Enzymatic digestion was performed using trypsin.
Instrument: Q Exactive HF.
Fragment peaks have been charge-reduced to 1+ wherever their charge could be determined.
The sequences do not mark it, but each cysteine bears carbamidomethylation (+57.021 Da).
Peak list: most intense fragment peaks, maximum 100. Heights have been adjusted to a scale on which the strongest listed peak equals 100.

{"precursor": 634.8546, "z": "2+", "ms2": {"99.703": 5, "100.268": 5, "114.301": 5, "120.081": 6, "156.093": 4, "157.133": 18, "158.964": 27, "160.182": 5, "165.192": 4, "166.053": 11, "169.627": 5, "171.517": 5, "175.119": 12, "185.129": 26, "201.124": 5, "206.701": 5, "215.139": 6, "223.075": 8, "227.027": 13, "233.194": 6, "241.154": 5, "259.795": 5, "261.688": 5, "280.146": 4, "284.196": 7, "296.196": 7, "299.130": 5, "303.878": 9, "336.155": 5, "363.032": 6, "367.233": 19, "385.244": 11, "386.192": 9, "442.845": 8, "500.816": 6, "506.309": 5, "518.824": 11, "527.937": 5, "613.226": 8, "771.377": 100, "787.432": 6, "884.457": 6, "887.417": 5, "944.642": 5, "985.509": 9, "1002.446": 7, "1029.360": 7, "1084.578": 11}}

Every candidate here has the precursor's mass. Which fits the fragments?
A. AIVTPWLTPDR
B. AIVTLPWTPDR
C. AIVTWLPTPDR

Option B: AIVTLPWTPDR. The matched b and y ions number 7 for A, 9 for B and 7 for C.

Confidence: 99%
Interpreted peaks:
y6: 771.38
b2: 185.13
b4-18: 367.23
a2: 157.13
y1: 175.12
y9: 1084.58
b4: 385.24
y8: 985.51
y6^2+: 386.19
b3: 284.20
y7: 884.46
internal TL: 215.14
internal VT: 201.12